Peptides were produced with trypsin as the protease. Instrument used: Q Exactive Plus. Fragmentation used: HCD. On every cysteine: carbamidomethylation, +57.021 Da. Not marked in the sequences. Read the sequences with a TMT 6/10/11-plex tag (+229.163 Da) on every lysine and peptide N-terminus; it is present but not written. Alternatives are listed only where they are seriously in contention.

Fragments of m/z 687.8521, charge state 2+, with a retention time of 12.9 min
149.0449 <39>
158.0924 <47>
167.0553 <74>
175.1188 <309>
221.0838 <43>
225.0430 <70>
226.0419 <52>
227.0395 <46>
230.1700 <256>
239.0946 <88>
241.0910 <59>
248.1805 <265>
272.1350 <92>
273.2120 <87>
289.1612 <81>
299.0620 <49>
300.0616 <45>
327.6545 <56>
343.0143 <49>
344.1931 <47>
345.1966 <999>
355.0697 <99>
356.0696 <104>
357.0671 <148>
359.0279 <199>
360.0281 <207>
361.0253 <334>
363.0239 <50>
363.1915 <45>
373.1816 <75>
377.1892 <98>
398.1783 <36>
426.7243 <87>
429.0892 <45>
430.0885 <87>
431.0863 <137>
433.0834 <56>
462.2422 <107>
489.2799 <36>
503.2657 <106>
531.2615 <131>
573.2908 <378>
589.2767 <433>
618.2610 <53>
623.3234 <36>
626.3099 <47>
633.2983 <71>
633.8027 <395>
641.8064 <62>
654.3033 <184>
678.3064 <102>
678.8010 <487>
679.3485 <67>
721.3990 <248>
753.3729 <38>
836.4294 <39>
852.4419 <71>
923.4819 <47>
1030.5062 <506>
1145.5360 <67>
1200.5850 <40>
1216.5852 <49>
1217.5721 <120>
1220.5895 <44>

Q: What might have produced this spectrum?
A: N(+0.98)GHDVVAYNR - 0.99

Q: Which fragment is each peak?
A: 175.1188: y_1+, 289.1612: y_2+, 721.3990: y_6+, 836.4294: y_7+, 1030.5062: y_9+, 345.1966: b_1+, 654.3033: b_4+, 753.3729: b_5+, 377.1892: b_5++, 852.4419: b_6+, 426.7243: b_6++, 923.4819: b_7+, 462.2422: b_7++, 1200.5850: b_9+, 158.0924: y_1-NH3+, 272.1350: y_2-NH3+, 626.3099: a_4+, 230.1700: tag ion

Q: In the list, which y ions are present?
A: y1, y2, y6, y7 and y9.